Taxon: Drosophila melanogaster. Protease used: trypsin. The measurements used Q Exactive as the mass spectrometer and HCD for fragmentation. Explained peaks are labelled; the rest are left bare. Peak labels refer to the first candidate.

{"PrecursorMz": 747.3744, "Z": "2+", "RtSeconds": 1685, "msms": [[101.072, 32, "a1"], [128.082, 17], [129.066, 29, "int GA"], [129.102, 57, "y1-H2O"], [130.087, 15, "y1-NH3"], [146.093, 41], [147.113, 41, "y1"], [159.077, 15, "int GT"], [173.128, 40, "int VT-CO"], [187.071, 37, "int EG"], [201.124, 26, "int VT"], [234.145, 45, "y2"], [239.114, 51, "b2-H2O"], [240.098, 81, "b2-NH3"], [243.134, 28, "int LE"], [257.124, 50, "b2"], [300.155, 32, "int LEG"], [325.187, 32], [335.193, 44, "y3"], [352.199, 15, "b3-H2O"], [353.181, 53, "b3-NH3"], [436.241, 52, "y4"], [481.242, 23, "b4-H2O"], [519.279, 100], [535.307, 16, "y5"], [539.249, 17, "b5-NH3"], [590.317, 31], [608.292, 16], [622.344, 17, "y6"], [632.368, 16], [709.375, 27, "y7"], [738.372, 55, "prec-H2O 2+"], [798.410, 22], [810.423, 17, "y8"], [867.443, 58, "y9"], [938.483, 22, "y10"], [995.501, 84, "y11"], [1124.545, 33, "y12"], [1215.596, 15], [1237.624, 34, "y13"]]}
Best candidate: QQLEGAGTSSVTTSK
ID confidence: 99%
Alternatives: -
Monoisotopic mass: 1492.7369 Da | Intensity explained: 80% | Protein: IGF-II mRNA-binding protein, isoform L (Imp, M9NF14) | Position in protein: 29-43 | Organism: Drosophila melanogaster